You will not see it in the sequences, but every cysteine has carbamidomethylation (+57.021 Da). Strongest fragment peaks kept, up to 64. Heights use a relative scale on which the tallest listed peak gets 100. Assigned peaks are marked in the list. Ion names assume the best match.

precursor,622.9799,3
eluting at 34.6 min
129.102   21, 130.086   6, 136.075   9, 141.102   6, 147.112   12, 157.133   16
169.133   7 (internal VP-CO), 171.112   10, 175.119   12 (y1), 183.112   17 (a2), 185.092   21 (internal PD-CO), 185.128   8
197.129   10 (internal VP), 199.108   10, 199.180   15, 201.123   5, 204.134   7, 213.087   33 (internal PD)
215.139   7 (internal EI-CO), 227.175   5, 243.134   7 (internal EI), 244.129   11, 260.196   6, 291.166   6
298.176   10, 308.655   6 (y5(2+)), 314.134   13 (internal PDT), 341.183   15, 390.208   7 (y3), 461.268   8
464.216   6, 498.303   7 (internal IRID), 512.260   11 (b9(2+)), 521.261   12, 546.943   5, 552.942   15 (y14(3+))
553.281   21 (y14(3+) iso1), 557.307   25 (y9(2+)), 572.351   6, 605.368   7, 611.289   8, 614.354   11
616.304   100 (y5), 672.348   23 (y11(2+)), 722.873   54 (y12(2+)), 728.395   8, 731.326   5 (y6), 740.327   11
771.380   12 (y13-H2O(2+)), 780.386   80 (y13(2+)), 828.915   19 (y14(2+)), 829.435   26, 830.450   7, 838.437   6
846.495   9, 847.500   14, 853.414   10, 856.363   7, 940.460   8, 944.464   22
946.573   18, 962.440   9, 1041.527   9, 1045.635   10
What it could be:
1. [-17.0265]-QVPDTTEIRIDPETNR | 0.99
PTMs: cyclisation to pyroglutamate on the N-terminus
Calculated monoisotopic mass: 1865.9119 Da
Precursor error: +3.2 ppm
Share of listed intensity explained: 55%
Bonds covered: 10 of 15
From protein: Electron transfer flavoprotein small subunit (etfB, E6MI06)
Position in protein: 9-24
Taxon: Pseudoramibacter alactolyticus
Observed mass: 1865.918 Da
Stretches of unproven order: Q1-V2, T6-E7, I8-R9, P12-E13, T14-N15

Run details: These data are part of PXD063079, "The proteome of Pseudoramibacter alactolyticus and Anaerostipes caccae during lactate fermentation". Species in the dataset: Anaerostipes caccae and Pseudoramibacter alactolyticus. Experimental condition: material: cells; time: mid-exponential phase. The sample was digested using trypsin. Which instrument and fragmentation? Q Exactive and HCD.